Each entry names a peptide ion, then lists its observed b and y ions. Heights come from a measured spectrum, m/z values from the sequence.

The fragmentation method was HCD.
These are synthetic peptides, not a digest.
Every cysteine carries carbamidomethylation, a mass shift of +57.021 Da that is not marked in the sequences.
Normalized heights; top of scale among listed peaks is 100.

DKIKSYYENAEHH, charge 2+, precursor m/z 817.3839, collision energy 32
156.077	100	y1
244.129	66	b2
293.136	30	y2
357.213	59	b3
422.178	10	y3
485.308	11	b4
493.215	8	y4
572.340	6	b5
575.233	2	y9++
607.258	14	y5
639.281	26	y10++
671.320	2	b11++
695.823	13	y11++
735.404	5	b6
736.301	12	y6
739.849	13	b12++
759.870	13	y12++
898.467	6	b7
899.364	23	y7
1027.510	5	b8
1062.427	23	y8
1141.552	2	b9
1149.460	58	y9
1212.589	3	b10
1277.555	30	y10
1341.632	11	b11
1390.639	4	y11
1478.691	8	b12

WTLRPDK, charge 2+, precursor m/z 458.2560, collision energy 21
147.113	27	y1
262.140	2	y2
288.134	40	b2
314.692	2	y5++
359.193	19	y3
365.216	4	y6++
385.203	4	b6++
515.294	15	y4
557.319	17	b4
628.378	100	y5
729.425	66	y6
769.399	33	b6

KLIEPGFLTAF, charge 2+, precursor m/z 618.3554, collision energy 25
166.086	94	y1
237.123	90	y2
242.186	3	b2
338.171	23	y3
355.270	21	b3
393.231	7	b7++
449.773	12	b8++
451.255	8	y4
484.313	84	b4
500.297	41	b9++
535.816	11	b10++
581.366	2	b5
638.387	9	b6
752.398	81	y7
785.456	57	b7
881.440	12	y8
898.540	81	b8
999.587	100	b9
1070.625	66	b10

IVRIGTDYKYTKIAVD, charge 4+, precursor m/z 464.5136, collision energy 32
134.045	91	y1
213.160	17	b2
233.113	36	y2
270.187	4	b5++
369.261	18	b3
378.224	5	b7++
417.234	4	y4
469.271	17	y8++
480.273	6	b12+++
539.366	9	b5
541.647	8	b14+++
545.329	12	y5
548.298	12	y14+++
550.803	34	y9++
581.321	61	y15+++
605.335	8	b10++
608.316	4	y10++
646.377	34	y6
655.859	9	b11++
719.906	30	b12++
755.441	100	b7
809.440	43	y7
918.504	16	b8
937.535	6	y8

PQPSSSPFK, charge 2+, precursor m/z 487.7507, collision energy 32
147.113	9	y1
226.119	58	b2
294.181	3	y2
375.195	4	y7++
391.234	27	y3
478.266	6	y4
565.298	5	y5
584.267	1	b6
652.330	8	y6
749.383	100	y7
877.441	1	y8

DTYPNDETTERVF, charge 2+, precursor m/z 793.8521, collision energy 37
166.086	8	y1
217.082	18	b2
265.155	3	y2
421.256	23	y3
550.298	13	y4
604.283	15	y10++
651.346	24	y5
752.394	43	y6
881.436	45	y7
996.463	42	y8
1110.506	57	y9
1207.559	100	y10

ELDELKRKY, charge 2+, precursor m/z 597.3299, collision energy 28
182.081	29	y1
243.134	15	b2
310.176	16	y2
354.232	7	y5++
358.161	16	b3
418.753	28	y6++
466.277	34	y3
476.267	74	y7++
487.203	23	b4
506.793	100	b8++
532.809	63	y8++
594.372	51	y4
600.288	6	b5
707.456	37	y5
836.499	30	y6
884.484	8	b7
951.526	64	y7

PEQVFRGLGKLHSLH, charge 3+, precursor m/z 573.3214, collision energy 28
156.077	100	y1
227.103	26	b2
269.161	7	y2
355.161	11	b3
356.193	7	y3
493.252	11	y4
556.814	7	b10++
606.336	7	y5
613.356	4	b11++
632.867	15	y11++
681.886	7	b12++
682.401	26	y12++
725.402	7	b13++
746.431	70	y13++
781.944	30	b14++
791.452	7	y7
810.952	48	y14++

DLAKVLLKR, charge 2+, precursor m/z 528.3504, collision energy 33
175.119	40	y1
229.118	43	b2
300.155	9	b3
303.214	6	y2
314.729	1	y5++
378.776	24	y6++
414.295	46	y7++
416.298	15	y3
428.250	6	b4
470.837	24	y8++
527.319	15	b5
529.382	61	y4
628.450	100	y5
640.403	6	b6
753.487	3	b7
756.545	43	y6
827.583	42	y7

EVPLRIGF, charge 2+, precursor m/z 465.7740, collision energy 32
166.086	11	y1
223.108	4	y2
229.118	5	b2
351.719	83	y6++
492.293	18	y4
605.377	38	y5
702.430	100	y6

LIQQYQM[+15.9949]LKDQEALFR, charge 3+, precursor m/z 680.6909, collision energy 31
175.119	38	y1
227.175	69	b2
322.187	22	y2
355.234	22	b3
435.271	24	y3
483.293	6	b4
503.769	25	y8++
506.309	51	y4
560.311	18	y9++
633.829	40	y10++
635.351	32	y5
639.332	3	b10++
646.356	3	b5
697.858	26	y11++
763.410	59	y6
779.390	84	y12++
803.401	29	b13++
843.419	56	y13++
878.437	100	y7
907.449	68	y14++
921.450	3	b7
963.991	15	y15++
1006.532	54	y8
1119.616	34	y9
1266.651	15	y10
1394.710	7	y11
1557.773	7	y12

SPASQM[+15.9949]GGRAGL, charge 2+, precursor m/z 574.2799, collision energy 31
132.102	5	y1
185.092	83	b2
189.123	5	y2
256.129	63	b3
260.160	3	y3
343.161	22	b4
403.203	7	y8++
444.703	9	b9++
446.719	7	y9++
471.220	11	b5
473.283	9	y5
480.222	7	b10++
482.237	4	y10++
508.733	6	b11++
530.305	79	y6
530.764	84	y11++
618.255	4	b6
677.340	70	y7
805.398	37	y8
888.399	3	b9
892.431	100	y9
963.468	64	y10

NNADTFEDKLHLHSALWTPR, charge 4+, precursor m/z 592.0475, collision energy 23
229.093	26	b2
272.172	4	y2
280.153	4	y4++
300.130	8	b3
336.695	4	y5++
373.219	8	y3
484.259	4	y8++
525.291	4	y13+++
559.299	19	y4
565.269	2	b15+++
602.964	2	b16+++
609.331	2	y10++
617.328	6	y15+++
651.011	15	y16+++
672.383	8	y5
689.353	43	y17+++
713.032	100	y18+++
743.420	2	y6
751.047	23	y19+++
787.434	2	y13++